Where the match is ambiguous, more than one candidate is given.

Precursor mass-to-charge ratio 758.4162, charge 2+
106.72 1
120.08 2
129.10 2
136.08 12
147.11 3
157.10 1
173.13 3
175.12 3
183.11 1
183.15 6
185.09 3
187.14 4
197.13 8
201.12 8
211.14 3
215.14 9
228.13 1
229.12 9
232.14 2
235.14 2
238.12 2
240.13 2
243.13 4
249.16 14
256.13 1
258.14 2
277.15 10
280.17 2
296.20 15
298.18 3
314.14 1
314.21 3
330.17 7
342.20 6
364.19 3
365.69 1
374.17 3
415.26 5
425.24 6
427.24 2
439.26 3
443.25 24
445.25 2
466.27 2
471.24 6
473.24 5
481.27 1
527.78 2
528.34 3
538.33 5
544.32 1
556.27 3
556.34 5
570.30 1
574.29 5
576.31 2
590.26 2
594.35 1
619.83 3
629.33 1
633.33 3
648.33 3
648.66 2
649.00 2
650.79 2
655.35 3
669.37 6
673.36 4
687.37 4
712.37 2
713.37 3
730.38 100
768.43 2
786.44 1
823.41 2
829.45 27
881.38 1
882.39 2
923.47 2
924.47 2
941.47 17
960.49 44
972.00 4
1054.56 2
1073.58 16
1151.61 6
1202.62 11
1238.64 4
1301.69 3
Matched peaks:
int VG-CO: 129.10
int VG: 157.10
int TV-CO: 173.13
y1+: 175.12
int TV-H2O: 183.11
int PS: 185.09
a2+: 187.14
b2-H2O+: 197.13
int TV: 201.12
b2+: 215.14
int QV: 228.13
int VE: 229.12
y2+: 232.14
int EI: 243.13
b3-H2O+: 296.20
b3+: 314.21
int TVE: 330.17
int VEI: 342.20
y7++: 365.69
int EIM: 374.17
a4+: 415.26
b4-H2O+: 425.24
b4+: 443.25
int VEIM: 473.24
b5-H2O+: 538.33
int PSSQVG: 556.27
b5+: 556.34
y6+: 633.33
b6-H2O+: 669.37
b6+: 687.37
y7-H2O+: 712.37
y7+: 730.38
b7-H2O+: 768.43
b7+: 786.44
y8+: 829.45
y9+: 960.49
y10+: 1073.58
y11+: 1202.62
y12+: 1301.69
Top candidate: LTVEIMVPSSQVGR, 99%
Modifications: none
Elemental formula: C65H114N18O21S
Calculated mass: 1514.8127 Da
Matched intensity: 69%
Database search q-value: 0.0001
Precursor neutral mass: 1514.818 Da
Another precursor seems to contribute: YLSPLPNTYTFAK (2+, m/z 757.90): y1+ 147.11, b2+ 277.15, b3+ 364.19, y4+ 466.27, y5+ 629.33, y8+ 941.47, y9+ 1054.56, y10+ 1151.61, y11+ 1238.64

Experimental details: Sampled organism(s): Psylliodes chrysocephalus. Sample details: material: whole body, adult females (pool of 4). The proteins had been digested by trypsin. Precursors were fragmented using HCD; instrument: Q Exactive.